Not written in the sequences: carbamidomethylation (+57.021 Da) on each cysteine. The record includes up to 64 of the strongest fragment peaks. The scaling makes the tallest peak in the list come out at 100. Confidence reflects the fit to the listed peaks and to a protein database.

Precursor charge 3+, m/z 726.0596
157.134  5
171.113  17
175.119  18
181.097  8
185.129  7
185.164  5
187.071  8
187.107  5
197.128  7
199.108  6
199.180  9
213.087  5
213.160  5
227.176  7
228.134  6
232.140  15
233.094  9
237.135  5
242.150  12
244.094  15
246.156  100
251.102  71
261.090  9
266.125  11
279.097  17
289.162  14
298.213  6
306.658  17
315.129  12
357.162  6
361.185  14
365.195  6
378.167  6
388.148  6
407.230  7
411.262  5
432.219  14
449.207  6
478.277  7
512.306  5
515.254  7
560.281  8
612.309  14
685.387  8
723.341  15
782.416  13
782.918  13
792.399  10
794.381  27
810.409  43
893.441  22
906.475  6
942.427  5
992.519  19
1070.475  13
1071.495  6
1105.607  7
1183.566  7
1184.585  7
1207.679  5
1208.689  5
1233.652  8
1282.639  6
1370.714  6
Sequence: IQTPTLVIAGSGDIPTPPADGR
Conf.: fairly high, 90%
Lower-ranked matches: none found
PTMs: none
Monoisotopic mass: 2175.1535 Da
Error: +1.6 ppm
Matched intensity: 17%
Cleavages seen: 6 of 21
Protein's organism: Cupriavidus metallidurans
Precursor neutral mass: 2175.157 Da
Matched peaks: 175.119 -> y1 | 232.140 -> y2 | 515.254 -> y5 | 612.309 -> y6 | 306.658 -> y6(2+) | 810.409 -> y8 | 242.150 -> b2 | 792.399 -> y8-H2O

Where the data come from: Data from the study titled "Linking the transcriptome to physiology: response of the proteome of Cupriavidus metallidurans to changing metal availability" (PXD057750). Sampled organism(s): Cupriavidus metallidurans CH34. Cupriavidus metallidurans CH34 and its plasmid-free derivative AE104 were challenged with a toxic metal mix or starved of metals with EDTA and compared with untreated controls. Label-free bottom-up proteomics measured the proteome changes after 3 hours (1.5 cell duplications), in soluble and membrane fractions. Experimental condition: medium: Tris-buffered mineral salt medium with sodium gluconate. Protein cleavage by trypsin. Tandem mass spectra were obtained on Orbitrap Exploris 480 by means of HCD fragmentation.